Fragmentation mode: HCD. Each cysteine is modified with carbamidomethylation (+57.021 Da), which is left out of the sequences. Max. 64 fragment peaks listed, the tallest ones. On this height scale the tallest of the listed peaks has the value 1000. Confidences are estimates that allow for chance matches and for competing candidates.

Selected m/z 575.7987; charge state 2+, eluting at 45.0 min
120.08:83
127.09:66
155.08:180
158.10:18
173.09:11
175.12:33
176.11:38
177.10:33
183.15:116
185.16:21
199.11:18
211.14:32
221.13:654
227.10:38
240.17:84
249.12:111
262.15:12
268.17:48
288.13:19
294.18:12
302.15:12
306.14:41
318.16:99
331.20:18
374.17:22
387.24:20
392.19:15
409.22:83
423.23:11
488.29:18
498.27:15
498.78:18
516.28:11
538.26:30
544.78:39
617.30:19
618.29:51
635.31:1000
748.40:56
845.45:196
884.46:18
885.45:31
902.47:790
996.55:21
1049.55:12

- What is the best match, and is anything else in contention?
  TFGPIPEFSR - confident

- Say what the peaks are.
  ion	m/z
y1	175.12
y2	262.15
y3	409.22
y4	538.26
y5	635.31
y5++	318.16
y6	748.40
y7	845.45
y7++	423.23
y8	902.47
y9	1049.55
b2	249.12
b3	306.14
b5	516.28
y3-NH3	392.19
y5-H2O	617.30
y5-NH3	618.29
y8-H2O	884.46
y8-NH3	885.45
b3-H2O	288.13
b5-H2O	498.27
a2	221.13
a5	488.29
internal GP-CO	127.09
internal GP	155.08
internal PI-CO	183.15
internal PE-CO	199.11
internal PI	211.14
internal PE	227.10
internal GPI	268.17
internal FGP	302.15
internal PEF	374.17
immonium F	120.08

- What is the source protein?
  Lambda-crystallin homolog (CRYL1, Q9Y2S2), residues 265 to 274.

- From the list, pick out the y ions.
  y1, y2, y3, y4, y5, y6, y7, y8 and y9.